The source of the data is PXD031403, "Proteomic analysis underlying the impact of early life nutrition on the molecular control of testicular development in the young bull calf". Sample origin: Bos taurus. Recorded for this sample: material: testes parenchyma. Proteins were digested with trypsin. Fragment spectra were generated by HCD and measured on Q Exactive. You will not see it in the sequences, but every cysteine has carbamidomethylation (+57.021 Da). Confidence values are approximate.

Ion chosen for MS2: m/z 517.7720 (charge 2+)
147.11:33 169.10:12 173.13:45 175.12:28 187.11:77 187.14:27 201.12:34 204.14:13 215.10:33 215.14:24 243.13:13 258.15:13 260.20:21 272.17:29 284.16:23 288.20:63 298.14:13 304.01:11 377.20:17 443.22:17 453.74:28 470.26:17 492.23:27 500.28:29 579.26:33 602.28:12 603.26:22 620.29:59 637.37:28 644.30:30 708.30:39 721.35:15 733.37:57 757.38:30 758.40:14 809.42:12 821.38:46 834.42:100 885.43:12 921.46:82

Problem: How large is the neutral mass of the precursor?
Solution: The neutral mass is 1033.529 Da, from (m/z − 1.00728) × 2.

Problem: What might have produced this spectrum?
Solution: LSTLQDTEK
Posterior probability: 99%

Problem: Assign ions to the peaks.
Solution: y1+ at 147.11; y3+ at 377.20; y4+ at 492.23; y5+ at 620.29; y6+ at 733.37; y7+ at 834.42; y8+ at 921.46; b2+ at 201.12; y2-H2O+ at 258.15; y5-NH3+ at 603.26; b3-H2O+ at 284.16; a2+ at 173.13; internal TL-CO at 187.14; internal TL at 215.14

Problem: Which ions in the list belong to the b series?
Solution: b2.

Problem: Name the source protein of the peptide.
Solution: A-kinase anchoring protein 9 (AKAP9, A0A3Q1MK49), residues 1475 to 1483.